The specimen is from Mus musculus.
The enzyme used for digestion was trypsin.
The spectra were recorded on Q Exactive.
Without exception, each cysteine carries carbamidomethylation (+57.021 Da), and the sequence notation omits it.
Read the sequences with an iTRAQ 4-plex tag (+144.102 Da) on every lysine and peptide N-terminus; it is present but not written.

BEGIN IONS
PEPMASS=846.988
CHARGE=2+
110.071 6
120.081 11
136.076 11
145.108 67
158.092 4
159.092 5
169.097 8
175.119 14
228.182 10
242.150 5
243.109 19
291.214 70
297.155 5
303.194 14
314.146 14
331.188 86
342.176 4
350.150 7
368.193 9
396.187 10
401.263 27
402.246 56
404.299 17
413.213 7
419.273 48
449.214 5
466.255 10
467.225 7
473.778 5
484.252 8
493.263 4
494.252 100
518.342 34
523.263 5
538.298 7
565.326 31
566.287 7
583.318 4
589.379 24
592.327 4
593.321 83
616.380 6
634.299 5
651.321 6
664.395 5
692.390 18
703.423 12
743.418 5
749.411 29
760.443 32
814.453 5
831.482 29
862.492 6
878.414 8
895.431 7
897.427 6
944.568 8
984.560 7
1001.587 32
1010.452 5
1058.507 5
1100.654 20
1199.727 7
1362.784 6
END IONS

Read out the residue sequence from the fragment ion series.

The precursor ion (m/z 846.988, charge 2+) has a neutral mass of 1691.961 Da.

y ladder as read from the C-terminus, with water plus a proton (19.018) as the base:
y1 291.214: +272.196 = K(+144.10)
y2 419.273: +128.059 = Q
y3 518.342: +99.069 = V
y4 589.379: +71.037 = A
y5 703.423: +114.044 = N
y6 760.443: +57.020 = G
y7 831.482: +71.039 = A
y8 944.568: +113.086 = L/I
y9 1001.587: +57.019 = G
y10 1100.654: +99.067 = V
y11 1199.727: +99.073 = V
y12 1362.784: +163.057 = Y
Beyond the last y ion, up to the whole peptide (MH+): 330.18 = W with the terminal +144.10

We read the b series from the N-terminus, starting from a proton (1.007):
b1 331.188: +330.181 = W with the terminal +144.10
b2 494.252: +163.064 = Y
b3 593.321: +99.069 = V
b4 692.390: +99.069 = V
b5 749.411: +57.021 = G
b6 862.492: +113.081 = L/I

The peptide in the match is WYVVGLAGNAVQK, at 1691.960 Da by calculation. The steps do not tell L from I, so the letters chosen there are not shown by the ladders.

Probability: 0.99
Marked peaks: 136.076 is imm Y | 145.108 is cleaved tag | 159.092 is imm W | 242.150 is internal GLA | 243.109 is internal AGN | 291.214 is y1 | 303.194 is a1 | 314.146 is internal AGNA | 331.188 is b1 | 342.176 is internal GNAV | 401.263 is y2-H2O | 402.246 is y2-NH3 | 413.213 is internal NAVQ | 419.273 is y2 | 466.255 is a2 | 494.252 is b2 | 518.342 is y3 | 565.326 is a3 | 589.379 is y4 | 593.321 is b3 | 664.395 is a4 | 692.390 is b4 | 703.423 is y5 | 743.418 is y6-NH3 | 749.411 is b5 | 760.443 is y6 | 814.453 is y7-NH3 | 831.482 is y7 | 862.492 is b6 | 944.568 is y8 | 984.560 is y9-NH3 | 1001.587 is y9 | 1100.654 is y10 | 1199.727 is y11 | 1362.784 is y12